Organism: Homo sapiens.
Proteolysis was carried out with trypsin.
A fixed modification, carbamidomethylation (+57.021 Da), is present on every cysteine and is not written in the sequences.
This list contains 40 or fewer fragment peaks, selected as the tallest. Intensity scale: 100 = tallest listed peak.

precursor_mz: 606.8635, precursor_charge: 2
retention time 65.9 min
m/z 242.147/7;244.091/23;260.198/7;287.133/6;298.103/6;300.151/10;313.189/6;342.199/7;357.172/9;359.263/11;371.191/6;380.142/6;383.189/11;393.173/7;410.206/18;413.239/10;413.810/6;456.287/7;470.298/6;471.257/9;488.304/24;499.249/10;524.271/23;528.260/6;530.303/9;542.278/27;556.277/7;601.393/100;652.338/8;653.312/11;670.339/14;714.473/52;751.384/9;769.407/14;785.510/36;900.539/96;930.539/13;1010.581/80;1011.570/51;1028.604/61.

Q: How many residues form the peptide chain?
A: 11 amino acid residues.

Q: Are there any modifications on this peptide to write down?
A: No modifications to list.

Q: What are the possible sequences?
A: AIQDAILEVLK
Match confidence: 99%

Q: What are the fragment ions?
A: 260.20 = y2, 359.26 = y3, 488.30 = y4, 601.39 = y5, 714.47 = y6, 785.51 = y7, 900.54 = y8, 1028.60 = y9, 313.19 = b3, 499.25 = b5, 470.30 = y4-H2O, 1010.58 = y9-H2O, 1011.57 = y9-NH3, 410.21 = b4-H2O, 471.26 = a5, 242.15 = internal IQ, 244.09 = internal QD, 342.20 = internal LEV, 413.24 = internal DAIL

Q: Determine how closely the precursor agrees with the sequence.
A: Computed m/z 606.8635, giving -0.1 ppm error.

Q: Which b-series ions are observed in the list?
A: b3 and b5.

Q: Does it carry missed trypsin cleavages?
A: It has none.